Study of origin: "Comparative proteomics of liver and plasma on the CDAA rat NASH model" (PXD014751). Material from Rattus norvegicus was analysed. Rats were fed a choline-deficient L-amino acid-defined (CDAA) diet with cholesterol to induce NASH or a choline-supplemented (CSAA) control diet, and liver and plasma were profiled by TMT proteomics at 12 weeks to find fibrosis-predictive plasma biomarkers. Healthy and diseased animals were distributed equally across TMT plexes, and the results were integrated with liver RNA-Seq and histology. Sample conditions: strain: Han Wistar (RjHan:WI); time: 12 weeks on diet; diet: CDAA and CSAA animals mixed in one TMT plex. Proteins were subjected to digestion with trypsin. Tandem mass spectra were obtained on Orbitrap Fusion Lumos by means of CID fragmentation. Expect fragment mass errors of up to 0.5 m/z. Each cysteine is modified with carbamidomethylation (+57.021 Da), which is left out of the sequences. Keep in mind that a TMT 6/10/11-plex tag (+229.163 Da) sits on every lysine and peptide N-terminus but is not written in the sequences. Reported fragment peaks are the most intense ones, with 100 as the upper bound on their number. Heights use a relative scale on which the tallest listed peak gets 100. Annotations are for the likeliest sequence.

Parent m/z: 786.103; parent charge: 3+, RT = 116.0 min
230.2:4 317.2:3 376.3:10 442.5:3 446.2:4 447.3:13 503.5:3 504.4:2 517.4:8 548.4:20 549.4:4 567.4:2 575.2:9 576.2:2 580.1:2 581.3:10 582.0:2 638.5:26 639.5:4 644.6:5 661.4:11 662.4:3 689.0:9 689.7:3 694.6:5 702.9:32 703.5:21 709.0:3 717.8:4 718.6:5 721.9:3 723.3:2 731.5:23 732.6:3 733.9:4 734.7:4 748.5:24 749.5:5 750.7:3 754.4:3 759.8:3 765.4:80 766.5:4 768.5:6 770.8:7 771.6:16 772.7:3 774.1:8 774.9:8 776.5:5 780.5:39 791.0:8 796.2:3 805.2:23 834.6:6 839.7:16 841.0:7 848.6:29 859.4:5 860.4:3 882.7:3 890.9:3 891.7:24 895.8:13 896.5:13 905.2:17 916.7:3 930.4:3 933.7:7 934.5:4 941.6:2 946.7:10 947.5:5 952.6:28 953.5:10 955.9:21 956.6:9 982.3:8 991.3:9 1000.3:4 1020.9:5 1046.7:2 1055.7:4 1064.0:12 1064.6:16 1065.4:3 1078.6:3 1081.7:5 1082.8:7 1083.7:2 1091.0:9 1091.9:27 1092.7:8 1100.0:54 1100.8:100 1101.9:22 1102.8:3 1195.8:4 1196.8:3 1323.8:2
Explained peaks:
317.2: b1
376.3: y1
446.2: b2
447.3: y2
548.4: y3
549.4: y3+i
575.2: b3
576.2: b3+i
581.3: b6²⁺
638.5: b7²⁺
661.4: y4
702.9: b8²⁺
731.5: b9²⁺
748.5: y5
749.5: y5+i
780.5: p-H2O³⁺
805.2: b10²⁺
839.7: b11-H2O²⁺
841.0: y11²⁺
848.6: b11²⁺
891.7: y12²⁺
905.2: b12²⁺
946.7: b13-H2O²⁺
952.6: y7
953.5: y7+i
955.9: y13²⁺ or b13²⁺
991.3: b14²⁺
1064.6: y8-NH3
1065.4: y8-NH3+i
1081.7: y8
1195.8: y9
1196.8: y9+i
1323.8: y10
Possible peptides:
1) SEETKQNEGFSLTAK, almost certain
Modifications: only the fixed ones | Elemental formula: C94[13C]12H173N22[15N]3O34 | Matched intensity: 43% | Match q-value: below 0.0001 | Protein: Complement C3 (C3, P01026) | Neutral mass: 2355.287 Da | Residues the ladder does not order: none